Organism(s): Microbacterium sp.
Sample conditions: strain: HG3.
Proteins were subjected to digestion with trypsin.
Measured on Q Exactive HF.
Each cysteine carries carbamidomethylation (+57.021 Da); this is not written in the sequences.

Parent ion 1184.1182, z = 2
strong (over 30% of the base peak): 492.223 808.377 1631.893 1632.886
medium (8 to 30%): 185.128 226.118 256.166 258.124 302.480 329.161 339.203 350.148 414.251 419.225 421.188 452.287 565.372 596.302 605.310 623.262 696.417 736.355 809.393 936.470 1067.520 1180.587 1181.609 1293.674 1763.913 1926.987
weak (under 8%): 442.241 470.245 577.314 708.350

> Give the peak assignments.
{"y5": 596.30, "y7": 808.38, "y8": 936.47, "y9": 1067.52, "y10": 1180.59, "y11": 1293.67, "y14": 1631.89, "b2": 185.13, "b3": 256.17, "b4": 442.24, "b5": 605.31, "b6": 736.36, "a4": 414.25, "a5": 577.31, "a6": 708.35, "int AAW": 329.16, "int PQI": 339.20, "int AWY": 421.19, "int PQII": 452.29, "int MPQI": 470.25, "int AAWY": 492.22, "int PQIIL": 565.37, "y14 M+1": 1632.89}

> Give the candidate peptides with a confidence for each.
IAAWYMPQIILMKPDGTQYK
P(correct): 0.99